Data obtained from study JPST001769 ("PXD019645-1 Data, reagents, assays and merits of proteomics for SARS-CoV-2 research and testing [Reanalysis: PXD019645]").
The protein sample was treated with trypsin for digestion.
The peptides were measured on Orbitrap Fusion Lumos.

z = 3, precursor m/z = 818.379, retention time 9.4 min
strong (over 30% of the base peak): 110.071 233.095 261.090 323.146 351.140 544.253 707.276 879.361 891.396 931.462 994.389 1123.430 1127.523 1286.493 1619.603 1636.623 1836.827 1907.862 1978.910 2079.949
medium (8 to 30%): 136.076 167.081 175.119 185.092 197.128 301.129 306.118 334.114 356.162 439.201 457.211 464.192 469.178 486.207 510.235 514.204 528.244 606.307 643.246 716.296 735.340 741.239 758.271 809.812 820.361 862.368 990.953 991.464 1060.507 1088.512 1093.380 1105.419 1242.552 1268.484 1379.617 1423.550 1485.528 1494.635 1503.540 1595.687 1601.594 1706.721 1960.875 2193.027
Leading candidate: EMLTAALQTDHDHVAIGADC(cam)ER
Confidence in the match: very strong, 99%
Mods: carbamidomethylation on C20 | Calculated mass: 2452.1111 Da | Precursor neutral mass: 2452.115 Da
Assigned peaks:
mz,ion
110.071,Imm-H
175.119,y1
233.095,a2
261.090,b2
356.162,b3-H2O
457.211,b4-H2O
464.192,y3
528.244,b5-H2O
707.276,y6
820.361,y7
862.368,y15 2+
891.396,y8
1088.512,y20-NH3 2+
1127.523,y10
1242.552,y11
1379.617,y12
1494.635,y13
1595.687,y14
1706.721,y15-NH3
1836.827,y16
1907.862,y17
1960.875,y18-H2O
1978.910,y18
2079.949,y19
2193.027,y20